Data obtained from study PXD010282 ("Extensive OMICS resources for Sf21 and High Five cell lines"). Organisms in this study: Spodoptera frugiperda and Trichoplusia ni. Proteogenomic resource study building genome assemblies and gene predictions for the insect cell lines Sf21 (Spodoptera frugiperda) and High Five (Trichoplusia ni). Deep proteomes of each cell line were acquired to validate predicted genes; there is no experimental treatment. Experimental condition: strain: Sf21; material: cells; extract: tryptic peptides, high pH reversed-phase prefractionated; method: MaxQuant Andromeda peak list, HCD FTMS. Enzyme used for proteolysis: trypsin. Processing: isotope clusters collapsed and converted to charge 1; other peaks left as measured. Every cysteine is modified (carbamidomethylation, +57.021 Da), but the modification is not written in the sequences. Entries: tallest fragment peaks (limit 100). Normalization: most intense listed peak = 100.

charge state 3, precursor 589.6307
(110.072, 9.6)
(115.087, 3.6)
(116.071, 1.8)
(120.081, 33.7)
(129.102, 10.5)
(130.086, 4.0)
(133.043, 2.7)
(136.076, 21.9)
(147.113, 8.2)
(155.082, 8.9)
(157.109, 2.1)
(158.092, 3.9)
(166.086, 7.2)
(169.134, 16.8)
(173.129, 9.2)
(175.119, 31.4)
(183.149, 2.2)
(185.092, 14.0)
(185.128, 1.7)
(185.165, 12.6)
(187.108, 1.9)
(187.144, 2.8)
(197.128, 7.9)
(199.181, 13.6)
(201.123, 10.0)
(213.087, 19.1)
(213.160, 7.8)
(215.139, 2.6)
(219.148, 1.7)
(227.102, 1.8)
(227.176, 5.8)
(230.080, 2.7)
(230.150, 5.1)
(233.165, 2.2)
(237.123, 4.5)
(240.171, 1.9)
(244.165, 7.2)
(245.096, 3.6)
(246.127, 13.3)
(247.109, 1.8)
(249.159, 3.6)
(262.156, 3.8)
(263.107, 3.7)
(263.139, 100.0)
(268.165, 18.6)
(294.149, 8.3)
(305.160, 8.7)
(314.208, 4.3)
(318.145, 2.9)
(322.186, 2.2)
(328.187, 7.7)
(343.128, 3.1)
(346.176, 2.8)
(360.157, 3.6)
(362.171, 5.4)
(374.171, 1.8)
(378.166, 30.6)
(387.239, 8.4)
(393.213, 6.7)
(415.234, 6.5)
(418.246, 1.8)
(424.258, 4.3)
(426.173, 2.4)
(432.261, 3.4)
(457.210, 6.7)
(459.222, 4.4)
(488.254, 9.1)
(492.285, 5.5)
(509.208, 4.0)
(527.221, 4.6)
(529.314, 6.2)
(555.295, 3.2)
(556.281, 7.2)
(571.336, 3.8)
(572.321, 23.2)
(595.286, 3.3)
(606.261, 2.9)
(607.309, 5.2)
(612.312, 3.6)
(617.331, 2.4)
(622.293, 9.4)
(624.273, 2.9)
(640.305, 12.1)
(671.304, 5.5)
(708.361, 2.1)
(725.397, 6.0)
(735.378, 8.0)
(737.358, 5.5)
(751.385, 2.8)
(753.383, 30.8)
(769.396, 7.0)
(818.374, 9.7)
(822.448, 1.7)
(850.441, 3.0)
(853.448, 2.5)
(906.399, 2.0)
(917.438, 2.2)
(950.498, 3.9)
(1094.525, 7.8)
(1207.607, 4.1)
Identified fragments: 147.113: y1 +K, 294.149: y2 +M(ox), 457.210: y3 +Y, 556.281: y4 +V, 671.304: y5 +D, 818.374: y6 +F, 917.438: y7 +V, 459.222: y7^2, 426.173: b5, 527.221: b6 +T, 640.305: b7 +L, 753.383: b8 +L, 850.441: b9 +P, 129.102: y1-18, 130.086: y1-17, 230.150: y2-64, 393.213: y3-64, 492.285: y4-64, 607.309: y5-64, 853.448: y7-64, 950.498: y8-64, 555.295: y9-18^2, 612.312: y10-17^2, 509.208: b6-18, 622.293: b7-18, 735.378: b8-18, 725.397: a8, 822.448: a9, 362.171: int VFD, 378.166: int DVY, 110.072: imm(H), 120.081: imm(F), 136.076: imm(Y)
Likeliest peptide: SGSGHTLLPVFDVYM(ox)K
Probability: 99%
Chemical formula: C80H123N19O24S
Intensity explained: 36%
Cleavages seen: 11 of 15